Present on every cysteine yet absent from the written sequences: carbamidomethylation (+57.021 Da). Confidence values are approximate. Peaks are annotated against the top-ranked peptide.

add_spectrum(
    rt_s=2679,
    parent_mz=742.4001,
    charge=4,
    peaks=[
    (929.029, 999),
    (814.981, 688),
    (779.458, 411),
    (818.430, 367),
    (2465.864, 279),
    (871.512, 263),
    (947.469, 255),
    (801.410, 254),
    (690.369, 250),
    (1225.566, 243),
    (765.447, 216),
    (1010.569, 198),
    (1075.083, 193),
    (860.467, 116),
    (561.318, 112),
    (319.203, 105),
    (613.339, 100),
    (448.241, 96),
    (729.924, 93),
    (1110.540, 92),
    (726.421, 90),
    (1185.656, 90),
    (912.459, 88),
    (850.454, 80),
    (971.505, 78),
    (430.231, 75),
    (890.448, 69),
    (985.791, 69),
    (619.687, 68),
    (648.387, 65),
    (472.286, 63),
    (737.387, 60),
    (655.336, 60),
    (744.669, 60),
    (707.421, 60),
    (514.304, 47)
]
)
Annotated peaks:
y3 +TAK 319.203
y4 +E 448.241
y5 +L 561.318
y6 +E 690.369
y7 +Q 818.430
y8 +E 947.469
y9 +Y 1110.540
y10 +D 1225.566
b5 613.339
b6 +I 726.421
b11++ 648.387
b12++ +Y 729.924
b13++ +V 779.458
b14++ +A 814.981
b15++ +L 871.512
b16++ +D 929.029
b16+++ 619.687
b17++ +Y 1010.569
b18++ +E 1075.083
y4-H2O 430.231
y7-NH3 801.410
First choice: EIVRDIKEKLAYVALDYEQELETAK
Chance of being right: 99%
Modifications: none | Calculated monoisotopic mass: 2965.5648 Da | Error: +2.2 ppm | Explained intensity: 78% | Bond coverage: 14 of 24 | Observed mass: 2965.571 Da

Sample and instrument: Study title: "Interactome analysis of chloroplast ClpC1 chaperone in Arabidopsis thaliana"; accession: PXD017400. In terms of species, the sample is from Arabidopsis thaliana. The digest was prepared with trypsin. Acquired on Q Exactive.